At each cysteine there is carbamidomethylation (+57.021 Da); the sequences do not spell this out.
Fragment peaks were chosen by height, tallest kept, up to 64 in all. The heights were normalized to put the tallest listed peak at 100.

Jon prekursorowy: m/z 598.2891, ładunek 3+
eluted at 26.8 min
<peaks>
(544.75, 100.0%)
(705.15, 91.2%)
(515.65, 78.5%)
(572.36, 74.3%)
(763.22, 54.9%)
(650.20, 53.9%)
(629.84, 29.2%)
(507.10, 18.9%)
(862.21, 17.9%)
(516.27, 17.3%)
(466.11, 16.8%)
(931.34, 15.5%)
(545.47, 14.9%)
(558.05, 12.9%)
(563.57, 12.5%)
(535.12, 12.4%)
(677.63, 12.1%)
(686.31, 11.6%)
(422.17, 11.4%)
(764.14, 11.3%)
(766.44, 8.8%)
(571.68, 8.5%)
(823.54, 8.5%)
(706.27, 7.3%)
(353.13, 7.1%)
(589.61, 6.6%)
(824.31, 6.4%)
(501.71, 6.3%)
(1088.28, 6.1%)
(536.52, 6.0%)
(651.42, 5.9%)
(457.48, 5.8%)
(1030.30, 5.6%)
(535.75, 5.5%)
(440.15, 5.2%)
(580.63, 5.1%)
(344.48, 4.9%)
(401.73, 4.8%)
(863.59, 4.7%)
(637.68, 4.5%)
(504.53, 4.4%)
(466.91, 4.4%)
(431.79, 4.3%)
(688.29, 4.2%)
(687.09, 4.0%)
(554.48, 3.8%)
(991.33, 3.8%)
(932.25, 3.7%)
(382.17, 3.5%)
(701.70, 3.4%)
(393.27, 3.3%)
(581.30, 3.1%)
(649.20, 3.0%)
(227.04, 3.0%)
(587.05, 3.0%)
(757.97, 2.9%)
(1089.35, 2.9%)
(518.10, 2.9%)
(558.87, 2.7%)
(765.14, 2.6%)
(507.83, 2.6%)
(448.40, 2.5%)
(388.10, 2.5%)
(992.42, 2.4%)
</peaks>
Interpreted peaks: y(3) 422.17, y(4) 535.12, y(5) 650.20, y(6) 763.22, y(7) 862.21, y(8) 991.33, y(9)^2 544.75, b(4) 440.15, b(7) 705.15, b(7)^2 353.13, b(8)^2 401.73, b(9) 931.34, b(9)^2 466.11, b(10) 1030.30, b(10)^2 515.65, b(11)^2 572.36, b(12)^2 629.84, b(13)^2 686.31, b(14)^2 766.44, b(15)^2 823.54, y(4)-NH3 518.10, b(10)-NH3^2 or b(10)-H2O^2 507.10, b(11)-H2O^2 or b(11)-NH3^2 563.57, b(7) M+1 706.27, y(6) M+1 764.14, b(9) M+1 932.25, y(8) M+1 992.42
Top candidate: TSHNPPAPEVLDLCDK
Probability: 99%
Competing matches: none
PTMs: only the fixed ones
Chemical formula: C76H121N21O27S
Theoretical neutral mass: 1791.8461 Da
Intensity explained: 77%
Bonds covered: 10 of 15
Taxon: Akkermansia muciniphila
Measured neutral mass: 1791.845 Da

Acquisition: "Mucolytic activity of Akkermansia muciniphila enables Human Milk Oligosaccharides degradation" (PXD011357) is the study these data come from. The sample under study is from Akkermansia muciniphila ATCC BAA-835. Experimental condition: strain: Muc T (ATCC BAA-835); material: cells; genotype: wild type; medium: basal medium with 0.5% purified mucin; time: 15 h. Proteins were cut into peptides with trypsin. The measurements used LTQ Orbitrap as the mass spectrometer and CID for fragmentation. MS2 resolution: low (0.5 m/z tolerance).